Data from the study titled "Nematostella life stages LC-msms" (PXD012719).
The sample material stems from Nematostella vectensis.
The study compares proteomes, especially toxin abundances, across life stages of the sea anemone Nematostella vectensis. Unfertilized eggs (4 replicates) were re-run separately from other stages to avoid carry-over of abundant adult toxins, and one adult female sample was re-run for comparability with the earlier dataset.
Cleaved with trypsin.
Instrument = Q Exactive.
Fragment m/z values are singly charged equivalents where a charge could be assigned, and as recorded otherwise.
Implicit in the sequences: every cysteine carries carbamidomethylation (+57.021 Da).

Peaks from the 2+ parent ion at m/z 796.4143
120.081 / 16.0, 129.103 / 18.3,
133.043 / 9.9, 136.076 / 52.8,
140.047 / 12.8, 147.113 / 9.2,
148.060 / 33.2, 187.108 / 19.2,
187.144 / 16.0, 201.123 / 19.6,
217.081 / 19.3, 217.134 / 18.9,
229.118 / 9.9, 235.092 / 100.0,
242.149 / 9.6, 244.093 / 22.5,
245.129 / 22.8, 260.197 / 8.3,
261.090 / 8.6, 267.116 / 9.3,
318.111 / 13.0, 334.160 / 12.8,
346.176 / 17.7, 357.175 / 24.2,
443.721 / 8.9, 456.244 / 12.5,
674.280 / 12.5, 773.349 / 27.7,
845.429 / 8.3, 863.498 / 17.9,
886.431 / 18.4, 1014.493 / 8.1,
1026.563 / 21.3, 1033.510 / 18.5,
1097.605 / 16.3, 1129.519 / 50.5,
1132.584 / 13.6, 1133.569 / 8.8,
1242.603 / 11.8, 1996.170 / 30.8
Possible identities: {"LSYMAYYNNLVLK": "99%"}
Mods: none; Molecular formula: C75H114N16O20S; Precursor mass error: +1.5 ppm; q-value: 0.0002; From protein: Vitellogenin (NEMVEDRAFT_v1g205229, A7S177); Protein's organism: Nematostella vectensis; Neutral mass: 1590.814 Da; Stretches of unproven order: L1-S2, Y3-M4, Y7-V11
Assigned peaks:
- immonium Y, 136.076
- y(8)+, 1026.563
- b(2)+, 201.123
- y(1)-H2O+, 129.103
- y(7)+, 863.498
- b(3)-H2O+, 346.176
- y(9)+, 1097.605
- y(1)+, 147.113
- y(2)+, 260.197